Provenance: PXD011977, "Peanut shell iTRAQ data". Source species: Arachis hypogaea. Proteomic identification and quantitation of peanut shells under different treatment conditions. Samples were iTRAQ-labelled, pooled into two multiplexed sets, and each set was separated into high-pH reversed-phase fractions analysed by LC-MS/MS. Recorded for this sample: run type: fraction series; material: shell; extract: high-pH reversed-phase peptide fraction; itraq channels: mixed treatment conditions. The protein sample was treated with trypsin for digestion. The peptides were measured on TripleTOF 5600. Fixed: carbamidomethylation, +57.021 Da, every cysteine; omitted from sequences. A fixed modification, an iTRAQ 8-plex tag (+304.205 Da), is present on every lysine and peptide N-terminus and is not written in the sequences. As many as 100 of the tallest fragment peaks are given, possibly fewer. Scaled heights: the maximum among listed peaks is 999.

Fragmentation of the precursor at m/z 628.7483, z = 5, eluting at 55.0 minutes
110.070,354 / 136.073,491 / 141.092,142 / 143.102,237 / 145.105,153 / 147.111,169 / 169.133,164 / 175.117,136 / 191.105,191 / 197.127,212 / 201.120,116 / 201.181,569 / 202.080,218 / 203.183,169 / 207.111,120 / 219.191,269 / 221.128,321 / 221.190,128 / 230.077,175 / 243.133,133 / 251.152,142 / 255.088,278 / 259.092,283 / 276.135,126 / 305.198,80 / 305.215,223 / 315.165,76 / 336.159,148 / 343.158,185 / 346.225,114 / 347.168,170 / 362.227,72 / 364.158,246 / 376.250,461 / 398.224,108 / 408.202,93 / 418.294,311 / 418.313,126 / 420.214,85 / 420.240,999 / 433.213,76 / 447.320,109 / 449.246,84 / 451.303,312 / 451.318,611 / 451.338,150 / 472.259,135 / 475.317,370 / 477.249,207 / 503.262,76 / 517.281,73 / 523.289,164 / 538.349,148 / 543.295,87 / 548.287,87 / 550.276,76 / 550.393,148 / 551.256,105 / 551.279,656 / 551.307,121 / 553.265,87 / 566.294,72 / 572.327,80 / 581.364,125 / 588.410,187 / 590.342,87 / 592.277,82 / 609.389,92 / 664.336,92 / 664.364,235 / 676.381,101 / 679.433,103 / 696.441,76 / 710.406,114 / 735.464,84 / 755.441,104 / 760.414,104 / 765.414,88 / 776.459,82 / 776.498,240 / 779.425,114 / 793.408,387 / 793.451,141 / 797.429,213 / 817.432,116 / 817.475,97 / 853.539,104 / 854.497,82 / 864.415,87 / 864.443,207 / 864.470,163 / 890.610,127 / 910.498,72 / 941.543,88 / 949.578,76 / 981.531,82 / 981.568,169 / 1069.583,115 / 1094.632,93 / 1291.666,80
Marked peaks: 451.318 y(1) +K, 550.393 y(2) +V, 420.240 b(1) +D, 551.279 b(2) +M, 664.364 b(3) +L, 793.408 b(4) +E, 864.443 b(5) +A, 523.289 a(2), 765.414 a(4), 315.165 int. SNL, 477.249 int. PEHL, 110.070 Imm-H, 136.073 Imm-Y, 305.215 cleaved tag
Candidate: DMLEAITFSNLYAPEHLIINVK (0.90)
PTMs: only the fixed ones
Formula: C130[13C]14H231N33[15N]2O40S
Precursor error: -6.3 ppm
Matched intensity: 28%
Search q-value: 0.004
Observed mass: 3138.705 Da
Order taken from the database: I6-N20